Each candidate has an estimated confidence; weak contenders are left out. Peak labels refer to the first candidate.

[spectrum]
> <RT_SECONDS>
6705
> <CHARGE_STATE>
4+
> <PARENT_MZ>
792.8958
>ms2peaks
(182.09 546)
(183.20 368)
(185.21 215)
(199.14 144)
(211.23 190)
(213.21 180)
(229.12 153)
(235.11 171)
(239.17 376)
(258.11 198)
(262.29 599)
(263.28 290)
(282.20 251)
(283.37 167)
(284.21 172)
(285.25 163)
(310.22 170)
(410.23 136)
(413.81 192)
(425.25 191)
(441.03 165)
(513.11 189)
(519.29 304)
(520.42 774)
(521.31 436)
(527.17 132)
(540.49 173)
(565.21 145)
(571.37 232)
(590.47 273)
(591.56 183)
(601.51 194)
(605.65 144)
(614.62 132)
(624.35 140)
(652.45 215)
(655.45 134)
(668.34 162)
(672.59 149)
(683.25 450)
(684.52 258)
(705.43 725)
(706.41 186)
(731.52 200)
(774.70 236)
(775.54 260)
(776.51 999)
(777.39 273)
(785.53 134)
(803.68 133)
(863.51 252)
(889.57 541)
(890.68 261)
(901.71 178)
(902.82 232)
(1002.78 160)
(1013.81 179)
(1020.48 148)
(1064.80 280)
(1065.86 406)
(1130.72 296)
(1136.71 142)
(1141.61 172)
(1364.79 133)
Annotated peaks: 519.29 is y_5 | 590.47 is y_6 | 705.43 is y_7 | 776.51 is y_8 | 889.57 is y_9 | 1002.78 is y_10 | 1130.72 is y_12 | 601.51 is y_13++ | 1141.61 is b_10 | 571.37 is b_10++ | 863.51 is b_16++ | 706.41 is y_7 isotope | 777.39 is y_8 isotope | 890.68 is y_9 isotope
Candidate: VYVPHGM(ox)NVQVAEGEVIEAGALLADASEGAR (0.90)
Theoretical neutral mass: 3167.5557 Da
Precursor mass error: -0.5 ppm
Source protein: DNA-directed RNA polymerase subunit beta' (rpoC, Q9RVW0)
Location: 299-329
Protein's organism: Deinococcus radiodurans
Observed mass: 3167.554 Da

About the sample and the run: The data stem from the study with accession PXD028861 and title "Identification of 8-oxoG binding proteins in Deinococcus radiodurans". The sample was obtained from Deinococcus radiodurans R1 = ATCC 13939 = DSM 20539. Experimental condition: strain: R1 (ATCC 13939); material: whole-cell lysate; genotype: wild type; treatment: 8-oxoG-modified RNA bait; medium: TGY; time: harvested at OD600 0.8; extract: RNA affinity pull-down eluate. Peptides were generated by digestion with trypsin. Fragmentation was carried out by HCD. Low-resolution MS/MS; allow 0.5 m/z on fragment masses.